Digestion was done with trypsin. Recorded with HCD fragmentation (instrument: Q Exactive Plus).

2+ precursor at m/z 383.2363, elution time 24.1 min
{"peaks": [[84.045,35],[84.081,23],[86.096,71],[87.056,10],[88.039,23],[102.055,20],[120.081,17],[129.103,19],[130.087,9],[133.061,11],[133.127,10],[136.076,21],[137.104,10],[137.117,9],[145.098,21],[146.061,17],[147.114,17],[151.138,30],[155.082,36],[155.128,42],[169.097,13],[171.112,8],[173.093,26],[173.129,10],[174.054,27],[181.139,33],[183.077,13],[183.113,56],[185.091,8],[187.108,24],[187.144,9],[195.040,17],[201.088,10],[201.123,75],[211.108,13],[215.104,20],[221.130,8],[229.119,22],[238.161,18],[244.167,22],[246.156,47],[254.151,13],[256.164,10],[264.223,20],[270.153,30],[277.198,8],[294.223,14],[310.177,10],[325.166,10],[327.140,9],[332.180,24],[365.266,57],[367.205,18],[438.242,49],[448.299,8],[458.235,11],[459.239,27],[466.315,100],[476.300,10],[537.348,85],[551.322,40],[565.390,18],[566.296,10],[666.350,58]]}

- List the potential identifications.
  EAVTIPK[+8.0142]
P(correct): 0.95
Other contenders: none close

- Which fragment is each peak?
  y1 +K[+8.0142] (155.128), y3 +IP (365.266), y4 +T (466.315), b2 +EA (201.088), y1-H2O (137.117), y4-H2O (448.299), b2-H2O (183.077), a1 (102.055), a2 (173.093), imm. E-H2O (84.045), imm. L/I (86.096)

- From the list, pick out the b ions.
  b2.

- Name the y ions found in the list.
  y1, y3 and y4.